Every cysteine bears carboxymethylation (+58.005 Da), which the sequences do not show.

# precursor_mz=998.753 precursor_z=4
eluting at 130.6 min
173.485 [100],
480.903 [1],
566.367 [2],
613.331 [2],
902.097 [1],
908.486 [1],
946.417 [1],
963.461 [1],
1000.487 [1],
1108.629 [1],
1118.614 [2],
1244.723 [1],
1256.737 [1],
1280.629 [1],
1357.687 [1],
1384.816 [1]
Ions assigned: 566.367 (y5), 613.331 (b5), 908.486 (b8), 1118.614 (b10), 1256.737 (y11), 1384.816 (y13)
Putative IDs:
1. RVDIEPPTPICPEICSCPAAEVLGAPSVFLFPPKPK (prob. 60%)
Precursor neutral mass: 3990.983 Da

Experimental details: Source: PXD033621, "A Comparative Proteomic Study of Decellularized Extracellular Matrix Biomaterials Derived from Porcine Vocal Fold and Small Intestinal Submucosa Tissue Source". Organism of origin: Sus scrofa. Sample details: material: vocal fold; treatment: native (not decellularized). Enzymatic digestion was performed using trypsin. Spectrometer: Orbitrap Fusion.